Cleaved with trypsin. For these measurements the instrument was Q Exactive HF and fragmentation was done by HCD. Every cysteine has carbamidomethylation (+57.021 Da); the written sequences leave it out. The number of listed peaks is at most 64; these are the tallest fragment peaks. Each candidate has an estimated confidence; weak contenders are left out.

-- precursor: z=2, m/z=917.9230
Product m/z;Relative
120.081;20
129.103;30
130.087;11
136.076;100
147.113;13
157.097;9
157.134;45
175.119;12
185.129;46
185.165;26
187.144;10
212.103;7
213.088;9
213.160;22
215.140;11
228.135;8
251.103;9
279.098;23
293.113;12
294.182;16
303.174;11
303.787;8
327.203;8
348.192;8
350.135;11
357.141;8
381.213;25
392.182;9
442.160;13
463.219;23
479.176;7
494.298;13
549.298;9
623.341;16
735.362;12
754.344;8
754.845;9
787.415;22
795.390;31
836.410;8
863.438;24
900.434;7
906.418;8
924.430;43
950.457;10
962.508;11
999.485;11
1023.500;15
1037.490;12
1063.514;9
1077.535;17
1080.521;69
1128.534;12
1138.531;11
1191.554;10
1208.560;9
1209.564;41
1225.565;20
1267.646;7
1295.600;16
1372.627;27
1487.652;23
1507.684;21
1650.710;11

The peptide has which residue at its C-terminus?
Lysine, symbol K.

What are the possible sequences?
1. ALYDYEGVEGDELSFK 99%

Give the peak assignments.
m/z 136.076: imm(Y)
m/z 1080.521: y10
m/z 185.129: b2
m/z 157.134: a2
m/z 924.430: y8
m/z 1209.564: y11
m/z 795.390: y7
m/z 129.103: y1-H2O
m/z 1372.627: y12
m/z 381.213: y3
m/z 279.098: int. YD
m/z 463.219: b4
m/z 1487.652: y13
m/z 120.081: imm(F)
m/z 623.341: y5
m/z 294.182: y2
m/z 1023.500: y9
m/z 494.298: y4
m/z 442.160: int. YDY
m/z 147.113: y1
m/z 293.113: int. YE
m/z 1650.710: y14
m/z 130.087: y1-NH3
m/z 350.135: int. YEG
m/z 1191.554: y11-H2O
m/z 251.103: int. YD-CO
m/z 392.182: int. LYD
m/z 157.097: int. GV
m/z 348.192: b3
m/z 906.418: y8-H2O

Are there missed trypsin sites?
No.

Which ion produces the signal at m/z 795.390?
At m/z 795.390: y7, corresponding to the last 7 residues (GDELSFK), charge 1+.